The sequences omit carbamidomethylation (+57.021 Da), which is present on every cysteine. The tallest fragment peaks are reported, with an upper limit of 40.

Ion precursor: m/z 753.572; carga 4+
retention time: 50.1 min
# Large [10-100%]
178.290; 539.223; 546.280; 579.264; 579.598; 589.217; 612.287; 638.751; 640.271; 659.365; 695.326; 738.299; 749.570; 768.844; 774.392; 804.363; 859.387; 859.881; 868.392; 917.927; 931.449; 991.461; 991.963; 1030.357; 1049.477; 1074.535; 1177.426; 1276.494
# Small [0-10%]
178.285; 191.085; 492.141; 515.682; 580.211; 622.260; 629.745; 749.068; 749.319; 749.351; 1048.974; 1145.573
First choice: HDGSAATCDDFVQAM[Oxidation]EDASNVDLSHFR
Probability: 0.99
Elemental formula: C123H183N37O48S2; Calculated mass: 3010.2458 Da; Explained intensity: 92%; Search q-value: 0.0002; Protein: Aminopeptidase N (pepN, P04825); Taxon: Escherichia coli; Residues the ladder does not order: H1-A6, C8-D9, E16-D17, S19-V21, S24-R27
Matched peaks:
ion	m/z
int. TCDD	492.141
b10^2+	515.682
b6	539.223
y4	546.280
y15^3+	579.264
y15^3+ iso1	579.598
b11-H2O^2+	580.211
b11^2+	589.217
y16^3+	612.287
b7-H2O	622.260
b12-H2O^2+	629.745
b12^2+	638.751
b7	640.271
y5	659.365
y12^2+	695.326
b14^2+	738.299
parent-H2O^4+	749.068
parent-NH3^4+	749.319
parent-NH3^4+ iso1	749.570
y13^2+	768.844
y6	774.392
y14^2+	804.363
y15-H2O^2+	859.387
y15-NH3^2+	859.881
y15^2+	868.392
y16^2+	917.927
y17^2+	991.461
y17^2+ iso1	991.963
b10	1030.357
y18^2+	1048.974
y18^2+ iso1	1049.477
y9	1074.535
y10	1145.573
b11	1177.426
b12	1276.494

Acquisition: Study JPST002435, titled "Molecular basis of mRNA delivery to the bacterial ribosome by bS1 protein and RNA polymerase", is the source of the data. The sample was obtained from Escherichia coli. Recorded for this sample: fraction: peptide SEC fraction 7. The protease used was trypsin. Instrument and fragmentation method: Orbitrap Fusion Lumos, HCD.